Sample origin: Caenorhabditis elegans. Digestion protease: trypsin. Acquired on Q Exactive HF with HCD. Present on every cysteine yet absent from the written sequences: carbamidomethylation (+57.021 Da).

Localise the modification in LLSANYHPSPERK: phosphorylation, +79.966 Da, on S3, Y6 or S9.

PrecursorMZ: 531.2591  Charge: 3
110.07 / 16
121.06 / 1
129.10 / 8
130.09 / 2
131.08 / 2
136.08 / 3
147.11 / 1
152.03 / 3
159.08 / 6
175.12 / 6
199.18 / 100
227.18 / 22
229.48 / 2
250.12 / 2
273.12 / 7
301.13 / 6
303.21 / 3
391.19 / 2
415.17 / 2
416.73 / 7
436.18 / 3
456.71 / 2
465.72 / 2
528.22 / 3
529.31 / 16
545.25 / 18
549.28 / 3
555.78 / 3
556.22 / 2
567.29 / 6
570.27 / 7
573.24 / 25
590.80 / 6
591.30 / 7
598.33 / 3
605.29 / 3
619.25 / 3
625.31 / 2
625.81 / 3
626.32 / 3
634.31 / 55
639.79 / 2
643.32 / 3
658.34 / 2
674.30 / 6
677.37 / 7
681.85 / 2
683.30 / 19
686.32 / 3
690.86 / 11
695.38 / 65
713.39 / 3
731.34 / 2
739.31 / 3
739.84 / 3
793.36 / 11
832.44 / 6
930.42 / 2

It is on S9, making the peptide LLSANYHPS(ph)PERK. The ion evidence from y7^2+ at 465.72, y6 at 793.36 and y7 at 930.42 matches a modified S9 and not a modification on Y6. y10^2+ at 639.79, y6 at 793.36 and y7 at 930.42 can be matched with the modification on S9, but not with it on S3.

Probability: 0.99
Peaks accounted for: a2 at 199.18; y6-98 at 695.38; y11-98^2+ at 634.31; b2 at 227.18; y11^2+ at 683.30; y4 at 529.31; imm. H at 110.07; y6 at 793.36; y12-98^2+ at 690.86; y1-18 at 129.10; internal SAN at 273.12; y7-98^2+ at 416.73; internal YH at 301.13; y7-98 at 832.44; internal SA at 159.08; y10-98^2+ at 590.80; y11-18^2+ at 674.30; y2 at 303.21; internal SANY at 436.18; y5-98 at 598.33; y12^2+ at 739.84; imm. Y at 136.08; y10^2+ at 639.79; y7 at 930.42; y7^2+ at 465.72; y7-18^2+ at 456.71; internal NYH at 415.17; y12-17^2+ at 731.34; y1-17 at 130.09; internal SA-28 at 131.08; y1 at 147.11